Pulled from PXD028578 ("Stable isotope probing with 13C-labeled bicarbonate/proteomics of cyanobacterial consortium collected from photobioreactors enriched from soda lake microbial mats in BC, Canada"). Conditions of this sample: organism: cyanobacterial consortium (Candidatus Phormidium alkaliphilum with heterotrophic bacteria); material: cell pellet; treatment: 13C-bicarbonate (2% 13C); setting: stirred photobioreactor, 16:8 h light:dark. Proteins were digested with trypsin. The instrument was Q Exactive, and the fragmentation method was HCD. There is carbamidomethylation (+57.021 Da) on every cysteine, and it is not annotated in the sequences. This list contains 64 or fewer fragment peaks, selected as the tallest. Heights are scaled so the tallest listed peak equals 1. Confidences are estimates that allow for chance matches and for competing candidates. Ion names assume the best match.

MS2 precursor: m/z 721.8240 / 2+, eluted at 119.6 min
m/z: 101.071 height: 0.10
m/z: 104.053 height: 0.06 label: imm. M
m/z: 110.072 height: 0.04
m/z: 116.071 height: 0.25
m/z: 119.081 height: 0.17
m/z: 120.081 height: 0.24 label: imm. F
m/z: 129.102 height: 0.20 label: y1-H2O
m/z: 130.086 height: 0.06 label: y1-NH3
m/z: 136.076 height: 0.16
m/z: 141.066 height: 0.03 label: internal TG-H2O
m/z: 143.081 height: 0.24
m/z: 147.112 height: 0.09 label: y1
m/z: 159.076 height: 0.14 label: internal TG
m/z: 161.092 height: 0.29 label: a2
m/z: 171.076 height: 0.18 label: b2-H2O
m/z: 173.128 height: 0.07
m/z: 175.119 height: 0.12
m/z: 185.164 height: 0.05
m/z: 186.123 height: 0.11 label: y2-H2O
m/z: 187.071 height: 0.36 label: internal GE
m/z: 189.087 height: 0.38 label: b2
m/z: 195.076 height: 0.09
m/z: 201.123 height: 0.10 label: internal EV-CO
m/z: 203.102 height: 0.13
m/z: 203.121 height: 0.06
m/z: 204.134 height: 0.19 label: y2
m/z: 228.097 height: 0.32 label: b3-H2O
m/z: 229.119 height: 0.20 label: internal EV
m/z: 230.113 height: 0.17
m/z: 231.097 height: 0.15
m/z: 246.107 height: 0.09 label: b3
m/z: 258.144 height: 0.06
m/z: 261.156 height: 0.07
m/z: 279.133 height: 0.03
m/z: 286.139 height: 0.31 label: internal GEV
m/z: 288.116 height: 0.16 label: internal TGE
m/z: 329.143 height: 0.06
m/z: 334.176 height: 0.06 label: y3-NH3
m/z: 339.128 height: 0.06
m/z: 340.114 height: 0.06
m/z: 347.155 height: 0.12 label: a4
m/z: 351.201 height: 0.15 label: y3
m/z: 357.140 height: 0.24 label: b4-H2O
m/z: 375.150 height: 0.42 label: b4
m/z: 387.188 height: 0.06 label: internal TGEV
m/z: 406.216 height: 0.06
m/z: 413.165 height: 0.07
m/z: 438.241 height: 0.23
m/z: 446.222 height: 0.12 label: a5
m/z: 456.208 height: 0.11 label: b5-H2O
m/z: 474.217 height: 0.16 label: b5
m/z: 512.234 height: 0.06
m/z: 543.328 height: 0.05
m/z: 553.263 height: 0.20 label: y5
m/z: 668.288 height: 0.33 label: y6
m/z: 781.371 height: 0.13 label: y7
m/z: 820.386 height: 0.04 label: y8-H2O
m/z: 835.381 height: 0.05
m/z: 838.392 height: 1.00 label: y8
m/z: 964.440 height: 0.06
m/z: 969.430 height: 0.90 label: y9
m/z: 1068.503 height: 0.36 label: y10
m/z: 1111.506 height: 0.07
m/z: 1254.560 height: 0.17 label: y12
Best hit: STGEVMGIDSDFGK
Confidence in the match: 99%
Mods: none
Molecular formula: C60H95N15O24S
Monoisotopic mass: 1441.6395 Da
Mass error: -4.2 ppm
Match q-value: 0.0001
Observed mass: 1441.633 Da
Residues whose order the peaks leave open: S1-T2, S10-D11